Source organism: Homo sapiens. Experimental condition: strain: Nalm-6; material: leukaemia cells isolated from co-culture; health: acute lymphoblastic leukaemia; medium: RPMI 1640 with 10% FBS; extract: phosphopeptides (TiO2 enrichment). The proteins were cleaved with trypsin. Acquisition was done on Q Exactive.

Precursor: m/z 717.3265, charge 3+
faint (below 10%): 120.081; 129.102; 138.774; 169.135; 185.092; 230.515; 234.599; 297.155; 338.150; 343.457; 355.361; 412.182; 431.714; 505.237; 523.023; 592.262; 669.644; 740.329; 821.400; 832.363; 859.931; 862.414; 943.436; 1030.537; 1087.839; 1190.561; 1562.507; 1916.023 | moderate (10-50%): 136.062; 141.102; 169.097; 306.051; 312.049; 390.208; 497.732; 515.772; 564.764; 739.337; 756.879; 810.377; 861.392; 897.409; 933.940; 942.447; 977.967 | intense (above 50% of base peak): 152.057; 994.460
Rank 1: PAQDQPRS[Phospho]PVPSAFSDQSR
How sure: 99%
Competing matches: -
Chemical formula: C87H137N28O34P
Calculated mass: 2148.9590 Da
Precursor error: -0.6 ppm
From protein: Serine/arginine repetitive matrix protein 2 (SRRM2, Q9UQ35)
Location: 2442-2460
Taxon: Homo sapiens
Observed mass: 2148.958 Da
Stretches of unproven order: P1-A2, Q5-S8, P9-V10, Q17-R19
Peaks accounted for: {"994.46": "y9", "897.41": "y8", "169.10": "b2", "141.10": "a2", "810.38": "y7", "497.73": "y9^2", "390.21": "y3", "756.88": "y14-98^2", "942.45": "y17-98^2", "861.39": "y15-17^2", "739.34": "y6", "977.97": "y18-98^2", "592.26": "y5", "412.18": "b4", "297.16": "b3", "1190.56": "y11", "120.08": "imm(F)", "431.71": "b8-98^2", "185.09": "internal PS", "505.24": "y4", "862.41": "b8-98"}